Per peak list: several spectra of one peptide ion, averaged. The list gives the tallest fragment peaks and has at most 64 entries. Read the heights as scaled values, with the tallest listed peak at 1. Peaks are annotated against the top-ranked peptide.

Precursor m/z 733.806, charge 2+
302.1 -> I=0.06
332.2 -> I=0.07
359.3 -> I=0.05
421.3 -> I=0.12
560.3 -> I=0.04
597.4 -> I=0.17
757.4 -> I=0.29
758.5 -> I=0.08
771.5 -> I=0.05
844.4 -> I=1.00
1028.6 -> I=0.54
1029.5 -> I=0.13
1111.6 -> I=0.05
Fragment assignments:
- 597.4: y(5)
- 757.4: y(6)
- 844.4: y(7)
- 1028.6: y(9)
- 421.3: b(4)-H2O
- 758.5: y(6) 13C
- 1029.5: y(9) 13C
Interpretation: FGSM[Oxidation]LASC[Carbamidomethyl]SYDGR
Probability correct: 90%
Elemental formula: C60H91N17O22S2

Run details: The sample under study is from Zea mays. Fragmentation: HCD. Fragment masses are of low resolution, good to about 0.5 m/z.